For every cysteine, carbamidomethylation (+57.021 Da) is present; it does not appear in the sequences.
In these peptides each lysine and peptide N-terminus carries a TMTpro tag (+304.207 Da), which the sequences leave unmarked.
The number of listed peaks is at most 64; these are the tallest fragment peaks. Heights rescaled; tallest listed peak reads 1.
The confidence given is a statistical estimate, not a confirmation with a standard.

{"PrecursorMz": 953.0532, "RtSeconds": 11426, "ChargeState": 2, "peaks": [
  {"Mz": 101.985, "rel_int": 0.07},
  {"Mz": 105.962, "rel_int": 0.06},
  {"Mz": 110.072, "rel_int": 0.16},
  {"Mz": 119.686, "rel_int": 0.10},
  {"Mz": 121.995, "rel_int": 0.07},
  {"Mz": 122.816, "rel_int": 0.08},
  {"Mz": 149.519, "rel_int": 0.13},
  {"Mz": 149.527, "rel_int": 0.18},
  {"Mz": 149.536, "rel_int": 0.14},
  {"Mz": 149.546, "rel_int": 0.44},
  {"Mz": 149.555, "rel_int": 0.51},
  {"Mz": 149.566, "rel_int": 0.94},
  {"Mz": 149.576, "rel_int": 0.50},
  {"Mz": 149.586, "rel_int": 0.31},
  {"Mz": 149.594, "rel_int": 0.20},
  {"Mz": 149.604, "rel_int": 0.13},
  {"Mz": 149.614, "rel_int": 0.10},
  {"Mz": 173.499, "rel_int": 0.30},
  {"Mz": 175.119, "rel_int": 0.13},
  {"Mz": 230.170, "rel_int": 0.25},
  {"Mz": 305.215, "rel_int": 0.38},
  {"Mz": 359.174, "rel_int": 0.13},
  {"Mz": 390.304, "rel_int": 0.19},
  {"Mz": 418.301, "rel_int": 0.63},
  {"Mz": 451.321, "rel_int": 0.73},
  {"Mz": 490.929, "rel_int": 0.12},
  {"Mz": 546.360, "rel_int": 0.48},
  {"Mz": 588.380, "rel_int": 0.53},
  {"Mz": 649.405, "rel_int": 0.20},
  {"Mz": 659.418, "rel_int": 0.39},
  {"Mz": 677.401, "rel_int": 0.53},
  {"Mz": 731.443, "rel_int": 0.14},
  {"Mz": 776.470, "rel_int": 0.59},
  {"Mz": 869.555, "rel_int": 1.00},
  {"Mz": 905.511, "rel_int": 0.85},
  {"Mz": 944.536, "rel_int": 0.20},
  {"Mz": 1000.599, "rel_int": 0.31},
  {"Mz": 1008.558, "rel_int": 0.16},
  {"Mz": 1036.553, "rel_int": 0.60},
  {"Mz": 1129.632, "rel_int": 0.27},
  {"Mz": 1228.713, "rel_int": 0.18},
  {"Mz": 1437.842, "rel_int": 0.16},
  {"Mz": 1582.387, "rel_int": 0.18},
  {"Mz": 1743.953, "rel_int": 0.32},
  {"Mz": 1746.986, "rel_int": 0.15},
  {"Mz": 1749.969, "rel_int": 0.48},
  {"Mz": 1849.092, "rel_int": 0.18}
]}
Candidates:
* LQMVEMPLAHK, probability 0.99
Molecular formula: C73[13C]14H147N17[15N]4O21S2
Monoisotopic mass: 1904.0873 Da
Precursor error: +2.4 ppm
Explained intensity: 57%
Bond coverage: 9 of 10
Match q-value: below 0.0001
Protein match: Serpin H1 (Serpinh1, P19324)
Position in protein: 252-262
Species: Mus musculus
Precursor neutral mass: 1904.092 Da
Peak identities:
110.072: imm H
305.215: intact tag
359.174: internal QMV
390.304: a1
418.301: b1
451.321: y1
546.360: b2
588.380: y2
649.405: a3
659.418: y3
677.401: b3
776.470: b4
869.555: y5
905.511: b5
944.536: precursor-17^2
1000.599: y6
1008.558: a6
1036.553: b6
1129.632: y7
1228.713: y8

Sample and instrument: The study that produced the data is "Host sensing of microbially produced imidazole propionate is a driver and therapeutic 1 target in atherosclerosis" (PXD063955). Species of origin: Mus musculus. The protease here was trypsin. Acquired on Orbitrap Fusion with HCD.